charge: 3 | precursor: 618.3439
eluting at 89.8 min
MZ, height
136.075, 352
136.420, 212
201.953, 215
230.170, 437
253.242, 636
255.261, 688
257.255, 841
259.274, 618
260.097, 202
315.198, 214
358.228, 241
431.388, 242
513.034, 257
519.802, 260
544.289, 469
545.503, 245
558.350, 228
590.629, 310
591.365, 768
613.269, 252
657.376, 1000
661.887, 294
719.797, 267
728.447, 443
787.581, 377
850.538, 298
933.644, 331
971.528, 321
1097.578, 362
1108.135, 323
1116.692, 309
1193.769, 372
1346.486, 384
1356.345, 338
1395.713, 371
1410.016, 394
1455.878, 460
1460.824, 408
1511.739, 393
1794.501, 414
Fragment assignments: {"657.376": "b4", "591.365": "y3", "544.289": "b3", "230.170": "tag ion", "1097.578": "y8", "136.075": "Y immonium", "971.528": "b8", "358.228": "b1"}
Proposed peptides:
1. [TMT6plex]-QEGLVTGGQYNTK[TMT6plex]: secure, 99%
Modified residues: a TMT 6/10/11-plex tag on the N-terminus and a TMT 6/10/11-plex tag on K13
Molecular formula: C75[13C]8H135N19[15N]2O26
Calculated monoisotopic mass: 1852.0096 Da
Intensity explained: 25%
Protein: Cathepsin B-like cysteine proteinase (MGAL_10B076451, A0A8B6DHE3)
Position in protein: 167-179
Protein's organism: Mytilus galloprovincialis
Neutral mass: 1852.010 Da

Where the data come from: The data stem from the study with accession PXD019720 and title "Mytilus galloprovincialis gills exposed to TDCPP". Organism: Mytilus galloprovincialis. Sample details: run type: fraction series; material: gills; mixed conditions: control, solvent control (acetone) and TDCPP 10 µg/L at 7 and 28 days; extract: high pH reversed-phase peptide fraction; fraction: fraction 4. The peptides result from digestion with trypsin. Analysis was carried out on LTQ Orbitrap Elite.